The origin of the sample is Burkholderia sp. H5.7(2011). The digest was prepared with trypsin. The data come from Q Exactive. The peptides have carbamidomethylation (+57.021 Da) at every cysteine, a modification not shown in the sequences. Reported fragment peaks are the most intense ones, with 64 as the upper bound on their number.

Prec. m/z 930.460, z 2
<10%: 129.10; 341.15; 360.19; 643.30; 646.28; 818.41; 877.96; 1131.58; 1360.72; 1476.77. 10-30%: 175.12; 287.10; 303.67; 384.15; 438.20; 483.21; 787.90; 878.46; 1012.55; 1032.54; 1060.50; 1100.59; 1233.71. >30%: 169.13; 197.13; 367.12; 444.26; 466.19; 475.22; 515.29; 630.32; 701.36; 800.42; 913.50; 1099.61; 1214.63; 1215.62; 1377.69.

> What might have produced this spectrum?
DGNPVYDSVLVADAPTAR
Match confidence: 99%

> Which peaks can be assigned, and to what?
internal PV-CO (169.13) | y_1 (175.12) | internal PV (197.13) | b_3 (287.10) | internal PVY (360.19) | b_4-NH3 (367.12) | b_4 (384.15) | y_4 (444.26) | b_5-NH3 (466.19) | internal PVYD (475.22) | b_5 (483.21) | y_5 (515.29) | y_6 (630.32) | b_6 (646.28) | y_7 (701.36) | y_8 (800.42) | y_9 (913.50) | b_10 (1060.50) | y_11 (1099.61) | y_12 (1214.63) | y_13 (1377.69) | y_14 (1476.77)